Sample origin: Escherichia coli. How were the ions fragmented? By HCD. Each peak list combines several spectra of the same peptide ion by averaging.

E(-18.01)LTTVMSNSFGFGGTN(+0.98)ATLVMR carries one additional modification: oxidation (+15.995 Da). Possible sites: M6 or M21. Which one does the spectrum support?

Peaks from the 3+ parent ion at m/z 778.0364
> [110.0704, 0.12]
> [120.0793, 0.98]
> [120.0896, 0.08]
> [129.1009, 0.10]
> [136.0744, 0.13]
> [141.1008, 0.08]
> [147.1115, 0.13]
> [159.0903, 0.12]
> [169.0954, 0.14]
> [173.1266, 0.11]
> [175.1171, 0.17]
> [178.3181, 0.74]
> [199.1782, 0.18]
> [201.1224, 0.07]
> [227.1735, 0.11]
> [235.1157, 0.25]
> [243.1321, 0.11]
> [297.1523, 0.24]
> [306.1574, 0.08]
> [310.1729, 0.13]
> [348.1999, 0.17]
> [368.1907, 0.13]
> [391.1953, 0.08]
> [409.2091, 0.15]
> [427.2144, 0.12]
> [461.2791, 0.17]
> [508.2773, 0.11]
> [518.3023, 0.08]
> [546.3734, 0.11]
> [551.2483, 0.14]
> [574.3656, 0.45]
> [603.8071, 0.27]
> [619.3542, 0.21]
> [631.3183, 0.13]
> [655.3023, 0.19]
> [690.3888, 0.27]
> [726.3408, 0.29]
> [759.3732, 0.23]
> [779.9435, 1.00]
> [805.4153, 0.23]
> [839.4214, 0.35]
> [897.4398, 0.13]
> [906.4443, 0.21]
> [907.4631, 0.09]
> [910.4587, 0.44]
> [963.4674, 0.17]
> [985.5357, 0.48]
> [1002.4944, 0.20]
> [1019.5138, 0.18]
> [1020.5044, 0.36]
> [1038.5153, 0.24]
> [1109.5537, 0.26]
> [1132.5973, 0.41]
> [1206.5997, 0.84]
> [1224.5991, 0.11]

Modification site M6, peptide E(-18.01)LTTVM(+15.99)SNSFGFGGTN(+0.98)ATLVMR. With the modification on M6 there is a fit to y6 at 690.3888, y7 at 805.4153 and y10 at 1020.5044; with it on M21 there is not.

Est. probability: 0.99
Peak identities: 175.1171 -> y1 | 306.1574 -> y2 | 518.3023 -> y4 | 619.3542 -> y5 | 690.3888 -> y6 | 805.4153 -> y7 | 963.4674 -> y9 | 1020.5044 -> y10 | 1224.5991 -> y12 | 427.2144 -> b4 | 1002.4944 -> y10-18 | 1206.5997 -> y12-18 | 409.2091 -> b4-18 | 508.2773 -> b5-18 | 655.3023 -> b6-18 | 120.0793 -> imm F